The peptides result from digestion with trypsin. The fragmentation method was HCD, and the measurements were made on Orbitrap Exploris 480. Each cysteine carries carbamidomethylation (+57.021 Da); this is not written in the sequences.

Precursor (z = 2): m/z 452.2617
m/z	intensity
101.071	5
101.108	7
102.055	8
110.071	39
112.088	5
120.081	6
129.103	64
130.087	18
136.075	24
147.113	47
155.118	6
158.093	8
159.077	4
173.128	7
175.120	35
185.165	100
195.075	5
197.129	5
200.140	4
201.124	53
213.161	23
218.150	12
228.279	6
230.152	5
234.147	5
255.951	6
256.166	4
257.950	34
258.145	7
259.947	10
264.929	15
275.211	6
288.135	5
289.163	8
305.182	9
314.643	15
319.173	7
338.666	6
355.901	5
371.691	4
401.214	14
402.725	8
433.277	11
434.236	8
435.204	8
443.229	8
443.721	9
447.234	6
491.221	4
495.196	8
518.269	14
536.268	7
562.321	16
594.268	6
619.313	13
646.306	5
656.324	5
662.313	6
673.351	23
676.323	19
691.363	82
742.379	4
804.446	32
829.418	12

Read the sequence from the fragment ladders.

With a charge of 2+, the precursor at m/z 452.2617 amounts to 902.509 Da as a neutral molecule.

y series, reading in from the C-terminus, initial value water plus a proton (19.018):
y1 147.113: +128.095 = K
y2 275.211: +128.098 = K
y4 433.277: +158.066 = a gap, perhaps A + S, or G + T
y5 562.321: +129.044 = E
y6 691.363: +129.042 = E
y7 804.446: +113.083 = L/I
Step from the final y ion to the whole peptide (MH+): 99.07 = V

Result: VLEE<158.066>KK, incomplete where a mass is shown. L = Leu or Ile.

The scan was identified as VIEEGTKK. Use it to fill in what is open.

GT accounts for the 158.066 gap (calc. 158.069).
Total: 902.507 Da calculated, 902.509 Da from the precursor.

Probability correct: 0.99
Assigned peaks: a2 (185.165); y6 (691.363); y1-H2O (129.103); y1 (147.113); y7 (804.446); b2 (213.161); y6-H2O (673.351); y1-NH3 (130.087); y5 (562.321); y4 (433.277); y7²⁺ (402.725); imm(E) (102.055); imm(K) (101.108); y2 (275.211)